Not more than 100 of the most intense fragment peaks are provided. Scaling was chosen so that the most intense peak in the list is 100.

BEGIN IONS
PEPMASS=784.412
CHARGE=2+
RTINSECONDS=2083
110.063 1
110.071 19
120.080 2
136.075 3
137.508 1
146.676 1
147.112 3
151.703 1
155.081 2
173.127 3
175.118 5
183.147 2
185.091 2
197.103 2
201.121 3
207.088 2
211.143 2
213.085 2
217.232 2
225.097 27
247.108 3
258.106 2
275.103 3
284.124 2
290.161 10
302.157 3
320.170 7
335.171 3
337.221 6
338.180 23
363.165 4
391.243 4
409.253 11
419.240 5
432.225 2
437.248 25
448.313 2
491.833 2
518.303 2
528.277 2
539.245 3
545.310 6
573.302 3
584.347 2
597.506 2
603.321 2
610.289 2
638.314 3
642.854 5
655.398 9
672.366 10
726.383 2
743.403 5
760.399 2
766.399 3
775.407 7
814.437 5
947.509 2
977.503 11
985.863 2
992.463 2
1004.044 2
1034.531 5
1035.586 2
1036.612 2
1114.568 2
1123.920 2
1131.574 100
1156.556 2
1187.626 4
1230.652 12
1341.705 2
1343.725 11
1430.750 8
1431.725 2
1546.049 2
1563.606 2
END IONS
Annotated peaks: y11 = 1131.574 | b2 = 225.097 | b4 = 437.248 | b3 = 338.180 | imm. H = 110.071 | y12 = 1230.652 | y13 = 1343.725 | a4 = 409.253 | y13^2 = 672.366 | y14 = 1430.750 | b3-H2O = 320.170 | precursor-H2O^2 = 775.407 | b4-H2O = 419.240 | y10 = 1034.531 | y1 = 175.118 | int SL = 201.121 | int SL-CO = 173.127 | imm. Y = 136.075 | b2-H2O = 207.088 | y6 = 584.347 | a2 = 197.103 | int PS = 185.091 | b6-H2O = 603.321
Candidates: {"HSLVPSYEAPAAAVR": "99%"}
Modifications: none; Monoisotopic mass: 1566.8154 Da; Intensity explained: 65%; Order not fixed by the main ion series: S6-A9, P10-V14

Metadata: The sample: run type: standard. Fragment ions were generated by HCD. The sample consists of synthetic peptides.